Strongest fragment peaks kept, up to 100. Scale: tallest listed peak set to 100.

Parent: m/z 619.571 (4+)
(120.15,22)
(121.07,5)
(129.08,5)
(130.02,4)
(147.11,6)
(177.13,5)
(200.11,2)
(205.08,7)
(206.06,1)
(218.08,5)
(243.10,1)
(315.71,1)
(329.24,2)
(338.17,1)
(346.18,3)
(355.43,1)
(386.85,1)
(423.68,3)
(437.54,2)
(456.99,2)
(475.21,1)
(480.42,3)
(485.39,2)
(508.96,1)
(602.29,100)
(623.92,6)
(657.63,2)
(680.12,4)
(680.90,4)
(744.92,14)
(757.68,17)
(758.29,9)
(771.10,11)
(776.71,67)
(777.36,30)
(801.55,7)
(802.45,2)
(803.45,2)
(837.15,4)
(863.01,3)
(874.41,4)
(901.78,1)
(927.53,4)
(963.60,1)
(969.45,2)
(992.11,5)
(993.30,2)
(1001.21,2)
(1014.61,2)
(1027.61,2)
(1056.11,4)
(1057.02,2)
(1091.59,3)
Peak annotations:
y1 +K	147.11
y2 +A	218.08
y3 +Q	346.18
y10++	623.92
y12++ +EL	744.92
y13++ +L	801.55
y14++ +A	837.15
y19+++	757.68
y20+++ +G	776.71
b2 +FG	205.08
b8	874.41
b15++	863.01
b17++ +FE	1001.21
b20+++ +EQA	777.36
y1-H2O	129.08
y2-H2O	200.11
b16-H2O++	927.53
b17-H2O++	992.11
a2	177.13
Imm-F	120.15
Leading candidate: FGGNEK(ac)QALELPRELFEEQAK
Probability correct: 65%
Close rivals: (ac)-FGGNEKQALELPRELFEEQAK (15%)
Precursor neutral mass: 2474.255 Da

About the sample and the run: Proteolysis: trypsin. Recorded with HCD fragmentation (instrument: Orbitrap Fusion). Fragments were measured at unit resolution, so match them within 0.5 m/z.